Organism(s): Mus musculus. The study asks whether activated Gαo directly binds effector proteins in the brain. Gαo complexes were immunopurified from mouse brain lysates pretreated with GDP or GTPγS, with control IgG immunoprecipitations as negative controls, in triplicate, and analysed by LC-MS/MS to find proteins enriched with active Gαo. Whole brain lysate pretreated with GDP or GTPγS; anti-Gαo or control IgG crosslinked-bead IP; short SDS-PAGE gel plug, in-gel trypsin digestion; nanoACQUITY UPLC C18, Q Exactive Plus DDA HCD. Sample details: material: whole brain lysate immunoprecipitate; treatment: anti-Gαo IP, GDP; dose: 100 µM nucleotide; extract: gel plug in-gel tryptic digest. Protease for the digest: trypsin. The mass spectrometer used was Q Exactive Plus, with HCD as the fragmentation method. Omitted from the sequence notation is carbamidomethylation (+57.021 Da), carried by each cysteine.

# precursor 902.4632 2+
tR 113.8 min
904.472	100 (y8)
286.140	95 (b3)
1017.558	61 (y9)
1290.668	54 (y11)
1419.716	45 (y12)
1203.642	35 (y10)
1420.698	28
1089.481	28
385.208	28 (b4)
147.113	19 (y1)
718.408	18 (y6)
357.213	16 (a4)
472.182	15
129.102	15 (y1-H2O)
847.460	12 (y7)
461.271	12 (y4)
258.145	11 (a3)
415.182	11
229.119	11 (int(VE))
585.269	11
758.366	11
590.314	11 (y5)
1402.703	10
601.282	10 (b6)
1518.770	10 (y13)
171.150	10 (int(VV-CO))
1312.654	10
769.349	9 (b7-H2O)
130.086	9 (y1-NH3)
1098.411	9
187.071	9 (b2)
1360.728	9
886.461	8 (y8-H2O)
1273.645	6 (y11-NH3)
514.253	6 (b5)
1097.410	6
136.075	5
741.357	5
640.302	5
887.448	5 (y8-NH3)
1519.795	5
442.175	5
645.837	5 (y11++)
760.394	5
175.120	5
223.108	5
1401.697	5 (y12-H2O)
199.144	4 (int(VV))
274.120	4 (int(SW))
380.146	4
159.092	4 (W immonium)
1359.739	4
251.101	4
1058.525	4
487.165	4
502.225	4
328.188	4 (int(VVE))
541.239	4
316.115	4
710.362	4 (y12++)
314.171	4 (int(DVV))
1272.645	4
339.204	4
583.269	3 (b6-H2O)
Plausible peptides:
1. ADVVESWIGEKENSLK (confidence 99%)
Molecular formula: C79H126N20O28
Calculated mass: 1802.9050 Da
Backbone bonds with an ion: 12 of 15
Protein match: Spectrin alpha chain, non-erythrocytic 1 (Sptan1, P16546)
Precursor neutral mass: 1802.912 Da
Order not shown by the fragments: A1-D2, N13-L15